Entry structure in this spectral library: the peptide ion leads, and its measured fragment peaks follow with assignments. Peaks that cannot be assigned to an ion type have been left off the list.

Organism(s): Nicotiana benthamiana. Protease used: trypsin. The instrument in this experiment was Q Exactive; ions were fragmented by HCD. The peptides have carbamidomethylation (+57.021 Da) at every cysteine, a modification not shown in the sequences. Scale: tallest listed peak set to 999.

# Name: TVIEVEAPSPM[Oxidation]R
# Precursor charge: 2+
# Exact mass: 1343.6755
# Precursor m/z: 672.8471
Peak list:
201.123,999 b(2)
603.291,866 y(5)
173.128,851 a(2)
803.369,600 y(7)
1031.484,507 y(9)
243.133,470 IE internal
739.372,406 y(7)-CH4SO
902.440,382 y(8)
215.139,356 IE-CO internal
539.295,338 y(5)-CH4SO
967.487,333 y(9)-CH4SO
1144.569,300 y(10)
443.251,282 b(4)
838.441,281 y(8)-CH4SO
1080.566,269 y(10)-CH4SO
610.330,247 y(6)-CH4SO
314.206,236 b(3)
175.119,165 y(1)
342.201,159 VIE internal
229.117,137 EV internal
END
Reliability: 99%

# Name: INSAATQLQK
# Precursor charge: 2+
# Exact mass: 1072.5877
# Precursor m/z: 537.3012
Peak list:
846.470,999 y(8)
688.397,760 y(6)
960.510,531 y(9)
228.134,426 b(2)
759.435,410 y(7)
617.363,375 y(5)
258.145,333 y(2)-NH3
211.108,223 b(2)-NH3
388.254,214 y(3)
943.492,180 y(9)-NH3
275.171,174 y(2)
END
Reliability: 99%

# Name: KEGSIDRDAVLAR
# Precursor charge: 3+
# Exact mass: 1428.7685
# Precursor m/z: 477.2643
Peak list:
651.342,999 y(12)++
586.822,612 y(11)++
175.119,278 y(1)
471.590,238 precursor-NH3+++
400.742,112 y(7)++
529.352,104 y(5)
359.238,93 y(3)
642.346,90 y(12)-H2O++
458.313,85 y(4)
END
Reliability: 99%

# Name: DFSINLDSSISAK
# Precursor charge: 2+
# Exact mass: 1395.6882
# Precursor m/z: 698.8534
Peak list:
934.484,999 y(9)
235.107,809 a(2)
707.357,519 y(7)
332.123,439 b(3)-H2O
263.102,398 b(2)
820.440,344 y(8)
1134.608,344 y(11)
350.133,286 b(3)
201.122,269 y(2)-NH3
228.133,218 IN internal
1047.558,204 y(10)
592.328,199 y(6)
305.181,195 y(3)
200.138,123 y(2)-H2O
917.453,122 y(9)-NH3
445.206,120 b(4)-H2O
218.150,99 y(2)
END
Reliability: 99%